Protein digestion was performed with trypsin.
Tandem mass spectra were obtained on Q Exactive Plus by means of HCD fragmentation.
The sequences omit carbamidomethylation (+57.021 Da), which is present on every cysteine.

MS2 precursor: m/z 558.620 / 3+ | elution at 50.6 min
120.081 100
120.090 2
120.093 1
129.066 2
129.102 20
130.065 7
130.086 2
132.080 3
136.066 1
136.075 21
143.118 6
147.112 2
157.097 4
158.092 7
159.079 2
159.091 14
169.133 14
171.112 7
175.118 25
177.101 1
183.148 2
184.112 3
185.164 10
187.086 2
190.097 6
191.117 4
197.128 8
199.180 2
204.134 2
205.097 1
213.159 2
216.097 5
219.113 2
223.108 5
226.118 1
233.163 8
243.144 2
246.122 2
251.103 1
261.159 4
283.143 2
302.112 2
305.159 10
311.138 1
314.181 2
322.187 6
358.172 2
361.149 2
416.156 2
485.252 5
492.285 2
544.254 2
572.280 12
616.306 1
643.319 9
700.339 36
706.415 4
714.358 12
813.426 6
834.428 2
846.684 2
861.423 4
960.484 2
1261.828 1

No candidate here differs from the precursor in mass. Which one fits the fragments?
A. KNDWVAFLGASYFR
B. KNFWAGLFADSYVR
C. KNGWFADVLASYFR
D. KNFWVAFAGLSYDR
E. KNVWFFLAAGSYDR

A, which is KNDWVAFLGASYFR.

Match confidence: 0.99
Annotated peaks: {"120.081": "imm. F", "700.339": "y6", "175.118": "y1", "136.075": "imm. Y", "159.091": "imm. W", "714.358": "b6", "572.280": "y4", "305.159": "y2-NH3", "643.319": "b5", "233.163": "int. FL-CO", "158.092": "y1-NH3", "171.112": "int. VA", "813.426": "y7", "143.118": "int. VA-CO", "322.187": "y2", "223.108": "int. SY-CO", "485.252": "y3", "216.097": "int. GAS", "261.159": "int. FL", "861.423": "b7", "191.117": "int. AF-CO", "416.156": "int. NDW", "302.112": "int. DW", "358.172": "b3", "283.143": "int. YF-CO", "960.484": "y8", "544.254": "b4", "129.066": "int. GA", "243.144": "b2", "219.113": "int. AF", "226.118": "b2-NH3", "311.138": "int. YF", "251.103": "int. SY"}